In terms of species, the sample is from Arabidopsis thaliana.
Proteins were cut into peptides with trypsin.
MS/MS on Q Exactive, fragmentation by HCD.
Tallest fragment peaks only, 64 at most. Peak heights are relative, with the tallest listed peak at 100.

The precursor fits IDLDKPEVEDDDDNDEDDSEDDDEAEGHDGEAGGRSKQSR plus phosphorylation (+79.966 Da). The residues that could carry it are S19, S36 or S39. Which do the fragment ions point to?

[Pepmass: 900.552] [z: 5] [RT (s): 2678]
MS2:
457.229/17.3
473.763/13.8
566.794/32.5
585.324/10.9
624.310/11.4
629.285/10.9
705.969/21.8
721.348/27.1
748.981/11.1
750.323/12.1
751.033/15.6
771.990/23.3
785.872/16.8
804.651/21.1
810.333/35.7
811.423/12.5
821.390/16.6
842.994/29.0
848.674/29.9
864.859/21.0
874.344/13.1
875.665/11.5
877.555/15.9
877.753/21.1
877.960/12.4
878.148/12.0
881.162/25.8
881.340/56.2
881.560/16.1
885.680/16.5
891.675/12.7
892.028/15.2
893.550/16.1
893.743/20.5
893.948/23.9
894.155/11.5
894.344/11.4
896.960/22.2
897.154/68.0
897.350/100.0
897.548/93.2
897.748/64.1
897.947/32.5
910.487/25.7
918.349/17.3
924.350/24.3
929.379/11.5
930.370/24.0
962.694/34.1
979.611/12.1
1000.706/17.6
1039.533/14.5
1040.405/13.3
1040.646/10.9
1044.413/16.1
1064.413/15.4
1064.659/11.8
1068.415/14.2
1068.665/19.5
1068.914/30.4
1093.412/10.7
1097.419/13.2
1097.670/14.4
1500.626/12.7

Modification at S19 explains y11++ at 566.794, y20+++ at 705.969 and y14++ at 721.348; modification at S36 does not. Judged by y11++ at 566.794, y20+++ at 705.969 and y14++ at 721.348, the fit is to S19 and not to S39. IDLDKPEVEDDDDNDEDDS[Phospho]EDDDEAEGHDGEAGGRSKQSR, with S19 as the site.

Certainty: very high, 99%
Assigned peaks: 457.229 b4, 473.763 y9++, 566.794 y11++, 585.324 b5, 624.310 y12++, 629.285 y18+++, 705.969 y20+++, 721.348 y14++, 748.981 y21+++, 750.323 b13++, 785.872 y15++, 804.651 y22+++, 811.423 b7, 821.390 y16++, 842.994 y23+++, 864.859 b15++, 881.340 y24+++, 896.960 precursor-H2O^5, 897.154 precursor-NH3^5, 897.350 precursor-NH3^5 iso1, 897.548 precursor-NH3^5 iso2, 897.748 precursor-NH3^5 iso3, 910.487 b8, 924.350 y25+++, 929.379 b16++, 962.694 y26+++, 1000.706 y27+++, 1039.533 b9, 1044.413 b18++